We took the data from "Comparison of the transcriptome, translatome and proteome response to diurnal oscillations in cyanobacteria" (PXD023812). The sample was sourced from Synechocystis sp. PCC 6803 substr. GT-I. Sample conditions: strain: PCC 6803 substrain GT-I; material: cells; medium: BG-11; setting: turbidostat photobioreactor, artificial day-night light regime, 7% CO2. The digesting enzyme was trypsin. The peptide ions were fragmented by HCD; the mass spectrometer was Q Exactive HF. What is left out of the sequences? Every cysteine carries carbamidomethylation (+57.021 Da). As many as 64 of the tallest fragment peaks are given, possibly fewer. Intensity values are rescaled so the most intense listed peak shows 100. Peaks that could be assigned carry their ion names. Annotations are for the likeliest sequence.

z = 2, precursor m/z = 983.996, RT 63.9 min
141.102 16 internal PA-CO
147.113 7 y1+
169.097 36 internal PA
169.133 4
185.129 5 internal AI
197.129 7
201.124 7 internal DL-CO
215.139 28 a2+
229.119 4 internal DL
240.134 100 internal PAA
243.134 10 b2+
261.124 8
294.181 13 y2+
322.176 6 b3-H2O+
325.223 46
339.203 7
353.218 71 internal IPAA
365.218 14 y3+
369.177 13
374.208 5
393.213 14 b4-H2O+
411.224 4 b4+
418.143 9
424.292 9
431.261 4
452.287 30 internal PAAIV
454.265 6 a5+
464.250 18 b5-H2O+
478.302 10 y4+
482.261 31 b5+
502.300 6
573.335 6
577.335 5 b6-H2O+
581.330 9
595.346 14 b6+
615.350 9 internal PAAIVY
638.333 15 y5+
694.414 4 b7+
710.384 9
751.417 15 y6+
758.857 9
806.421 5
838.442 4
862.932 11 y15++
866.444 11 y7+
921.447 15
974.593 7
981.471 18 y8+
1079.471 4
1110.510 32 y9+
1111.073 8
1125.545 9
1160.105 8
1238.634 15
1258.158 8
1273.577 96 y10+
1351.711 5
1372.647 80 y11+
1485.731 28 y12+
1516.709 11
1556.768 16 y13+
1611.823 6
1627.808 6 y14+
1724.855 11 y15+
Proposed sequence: EIPAAIVYEDDLCLAFK, probability 99%
Modified residues: only the fixed ones
Calculated mass: 1965.9758 Da
Species: Synechocystis sp.
Precursor neutral mass: 1965.977 Da
Order not shown by the fragments: E1-I2